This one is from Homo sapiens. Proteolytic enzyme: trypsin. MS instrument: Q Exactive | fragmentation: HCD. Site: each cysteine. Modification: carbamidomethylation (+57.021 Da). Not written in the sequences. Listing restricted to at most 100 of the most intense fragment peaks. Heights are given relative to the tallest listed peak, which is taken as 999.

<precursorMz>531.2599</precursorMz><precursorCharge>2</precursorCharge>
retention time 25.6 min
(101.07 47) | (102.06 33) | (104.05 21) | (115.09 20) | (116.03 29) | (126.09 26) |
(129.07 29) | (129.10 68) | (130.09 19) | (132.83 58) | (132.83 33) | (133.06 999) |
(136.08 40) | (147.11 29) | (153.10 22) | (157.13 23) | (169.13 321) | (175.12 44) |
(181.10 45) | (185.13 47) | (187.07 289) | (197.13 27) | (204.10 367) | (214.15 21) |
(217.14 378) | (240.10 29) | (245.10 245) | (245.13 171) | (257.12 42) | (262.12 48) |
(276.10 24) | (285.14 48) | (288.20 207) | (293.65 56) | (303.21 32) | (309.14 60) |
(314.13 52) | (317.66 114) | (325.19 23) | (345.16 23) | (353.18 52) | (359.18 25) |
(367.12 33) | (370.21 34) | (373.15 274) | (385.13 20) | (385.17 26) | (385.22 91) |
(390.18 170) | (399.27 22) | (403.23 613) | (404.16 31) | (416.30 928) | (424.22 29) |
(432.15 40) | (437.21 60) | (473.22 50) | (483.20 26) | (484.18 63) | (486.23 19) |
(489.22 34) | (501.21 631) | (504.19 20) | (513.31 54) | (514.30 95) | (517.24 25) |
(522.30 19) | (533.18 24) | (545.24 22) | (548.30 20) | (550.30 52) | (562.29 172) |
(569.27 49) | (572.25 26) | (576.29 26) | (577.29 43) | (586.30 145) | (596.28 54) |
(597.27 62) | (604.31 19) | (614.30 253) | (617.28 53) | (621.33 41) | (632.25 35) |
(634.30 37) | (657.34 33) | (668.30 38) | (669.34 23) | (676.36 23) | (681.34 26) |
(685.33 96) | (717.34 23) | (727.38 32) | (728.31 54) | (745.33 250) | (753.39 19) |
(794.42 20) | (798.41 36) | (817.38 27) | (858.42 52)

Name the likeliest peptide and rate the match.
1. LMPM[Oxidation]QQIAN | 0.99

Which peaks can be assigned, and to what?
133.06: y1, 501.21: internal PM[Oxidation]QQ, 217.14: a2, 204.10: y2, 187.07: y2-NH3, 373.15: internal PM[Oxidation]Q, 614.30: internal PM[Oxidation]QQI, 745.33: b6, 245.13: b2, 685.33: internal PM[Oxidation]QQIA, 728.31: b6-NH3, 617.28: b5, 858.42: b7, 101.07: immonium Q, 489.22: b4, 370.21: internal QQI, 404.16: internal M[Oxidation]QQ, 116.03: y1-NH3, 817.38: y7, 681.34: b6-CH4SO, 517.24: internal M[Oxidation]QQI, 717.34: a6, 104.05: immonium M, 504.19: internal MPM[Oxidation]Q, 794.42: b7-CH4SO, 753.39: y7-CH4SO

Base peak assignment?
The ion y1 gives the peak at m/z 133.06; it corresponds to the last residue (N), charge 1+.

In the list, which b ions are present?
b2, b4, b5, b6 and b7.

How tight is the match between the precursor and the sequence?
The theoretical value, m/z 531.2595, yields a relative error of +0.7 ppm.